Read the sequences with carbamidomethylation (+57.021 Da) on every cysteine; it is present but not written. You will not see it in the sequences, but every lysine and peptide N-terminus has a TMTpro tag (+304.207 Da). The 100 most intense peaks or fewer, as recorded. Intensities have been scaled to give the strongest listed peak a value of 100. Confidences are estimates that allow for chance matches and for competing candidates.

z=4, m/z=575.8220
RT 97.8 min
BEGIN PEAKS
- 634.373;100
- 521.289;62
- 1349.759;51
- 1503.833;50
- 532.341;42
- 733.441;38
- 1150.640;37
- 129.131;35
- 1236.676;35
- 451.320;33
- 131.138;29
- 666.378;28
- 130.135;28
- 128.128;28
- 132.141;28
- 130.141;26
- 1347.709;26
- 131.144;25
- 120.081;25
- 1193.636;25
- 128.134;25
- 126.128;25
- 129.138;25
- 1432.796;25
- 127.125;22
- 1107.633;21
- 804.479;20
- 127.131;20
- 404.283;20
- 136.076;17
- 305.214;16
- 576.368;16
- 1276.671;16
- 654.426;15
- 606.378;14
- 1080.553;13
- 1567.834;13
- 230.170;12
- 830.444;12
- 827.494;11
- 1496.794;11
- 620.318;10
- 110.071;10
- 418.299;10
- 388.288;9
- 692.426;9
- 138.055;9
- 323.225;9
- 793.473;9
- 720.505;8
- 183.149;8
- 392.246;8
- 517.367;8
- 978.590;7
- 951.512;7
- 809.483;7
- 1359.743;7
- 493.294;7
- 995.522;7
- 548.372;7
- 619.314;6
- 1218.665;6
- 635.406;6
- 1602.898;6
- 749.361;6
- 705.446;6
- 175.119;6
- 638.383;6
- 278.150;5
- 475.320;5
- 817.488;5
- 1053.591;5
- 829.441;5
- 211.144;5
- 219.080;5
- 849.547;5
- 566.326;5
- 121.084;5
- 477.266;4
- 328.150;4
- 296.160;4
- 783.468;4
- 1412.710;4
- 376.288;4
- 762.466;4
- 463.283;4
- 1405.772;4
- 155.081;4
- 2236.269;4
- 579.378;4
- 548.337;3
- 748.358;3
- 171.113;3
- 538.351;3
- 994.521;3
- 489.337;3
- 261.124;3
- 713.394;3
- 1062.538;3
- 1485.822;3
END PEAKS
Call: SELVAM(ox)LEEEELRK, 0.99
PTMs: oxidation on M6
Chemical formula: C87[13C]14H172N20[15N]4O33S
Theoretical neutral mass: 2299.2590 Da
Mass error: -0.1 ppm
Matched intensity: 66%
Bonds covered: 12 of 13
Protein's organism: Mus musculus
Observed mass: 2299.259 Da
Order not shown by the fragments: L12-R13
Peak identities: b3 = 634.37 | b2 = 521.29 | y8 = 1349.76 | y10-64 = 1503.83 | b4 = 733.44 | precursor(2+) = 1150.64 | reporter = 129.13 | y7 = 1236.68 | y1 = 451.32 | reporter = 131.14 | y8-18(2+) = 666.38 | reporter = 130.14 | reporter = 128.13 | reporter = 132.14 | reporter = 130.14 | reporter = 131.14 | b8 = 1193.64 | reporter = 128.13 | reporter = 126.13 | reporter = 129.14 | y9-64 = 1432.80 | reporter = 127.13 | y6 = 1107.63 | b5 = 804.48 | reporter = 127.13 | tag ion = 305.21 | a3 = 606.38 | y10 = 1567.83 | y9 = 1496.79 | y3 = 720.51 | b1 = 392.25 | y5 = 978.59 | b6 = 951.51 | a2 = 493.29 | y7-18 = 1218.67 | y11-64 = 1602.90 | a4 = 705.45 | int. AM(ox) = 219.08 | y4 = 849.55 | int. VA = 171.11

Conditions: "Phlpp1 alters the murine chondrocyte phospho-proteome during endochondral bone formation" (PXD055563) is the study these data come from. The sample analysed here came from Mus musculus. Conditions of this sample: material: chondrocytes; extract: total protein (unenriched); fraction: 07. Protein cleavage by trypsin. Measured on Orbitrap Fusion Lumos.